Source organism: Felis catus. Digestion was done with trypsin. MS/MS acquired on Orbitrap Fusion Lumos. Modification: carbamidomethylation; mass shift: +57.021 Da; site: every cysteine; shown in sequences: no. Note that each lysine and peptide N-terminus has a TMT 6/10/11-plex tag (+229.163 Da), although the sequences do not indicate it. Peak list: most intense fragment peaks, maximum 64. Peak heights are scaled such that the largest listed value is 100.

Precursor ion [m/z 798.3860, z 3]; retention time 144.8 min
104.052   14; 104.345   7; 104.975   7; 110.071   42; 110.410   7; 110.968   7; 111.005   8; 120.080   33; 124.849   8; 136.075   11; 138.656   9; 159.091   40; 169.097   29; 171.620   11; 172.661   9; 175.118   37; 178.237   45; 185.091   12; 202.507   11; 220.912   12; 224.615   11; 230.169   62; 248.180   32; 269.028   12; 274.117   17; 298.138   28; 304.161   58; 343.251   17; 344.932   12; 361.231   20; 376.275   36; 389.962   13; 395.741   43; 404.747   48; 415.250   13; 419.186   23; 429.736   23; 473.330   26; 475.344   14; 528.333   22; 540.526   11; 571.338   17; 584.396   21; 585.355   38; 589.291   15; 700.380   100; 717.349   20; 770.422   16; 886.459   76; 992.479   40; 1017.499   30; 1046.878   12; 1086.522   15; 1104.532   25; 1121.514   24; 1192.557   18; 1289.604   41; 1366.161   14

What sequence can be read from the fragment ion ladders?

From precursor m/z 798.3860 and charge 3+, the neutral mass comes to 2392.136 Da.

In the y series, reading runs from the C-terminus and begins at water plus a proton (19.018):
y1 175.118: +156.100 = R
y2 304.161: +129.043 = E
y3 419.186: +115.025 = D
y5 589.291: +170.105 = a mass that would fit A + V, or G + L/I
y6 717.349: +128.058 = Q
y8 992.479: +275.130 = a mass that would fit F + Q
y9 1121.514: +129.035 = E
y10 1192.557: +71.043 = A
y11 1289.604: +97.047 = P
MH+ minus the last y ion: 1103.54 = residues left unassigned

b ladder (N-terminus first), start = proton (1.007):
b2 415.250: +414.243 = a mass that would fit A + N, or G + Q, after taking off the terminal +229.16
b3 528.333: +113.083 = L/I
b4 585.355: +57.022 = G
b5 700.380: +115.025 = perhaps D
b6 886.459: +186.079 = W
b7 1017.499: +131.040 = M
b8 1104.532: +87.033 = S

What the steps support is [gap 414.243]LG[gap 115.025]WMSPAE[gap 275.130]Q[gap 170.105]DER; they leave the rest open. I and L are not distinguished.

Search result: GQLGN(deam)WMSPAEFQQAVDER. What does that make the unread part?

(tmt)-GQ accounts for the 414.243 gap (calc. 414.243).
N(deam) accounts for the 115.025 gap (calc. 115.027).
FQ accounts for the 275.130 gap (calc. 275.127).
AV accounts for the 170.105 gap (calc. 170.106).
Whole peptide: calculated 2392.132 Da, measured 2392.136.

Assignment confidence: 0.99
Fragment matches: 104.05 -> imm(M), 120.08 -> imm(F), 159.09 -> imm(W), 169.10 -> int(PA), 175.12 -> y1, 185.09 -> int(SP), 230.17 -> intact tag, 298.14 -> int(PAE), 304.16 -> y2, 415.25 -> b2, 419.19 -> y3, 528.33 -> b3, 585.36 -> b4, 589.29 -> y5, 700.38 -> b5, 717.35 -> y6, 886.46 -> b6, 992.48 -> y8, 1017.50 -> b7, 1086.52 -> b8-H2O, 1104.53 -> b8, 1121.51 -> y9, 1192.56 -> y10, 1289.60 -> y11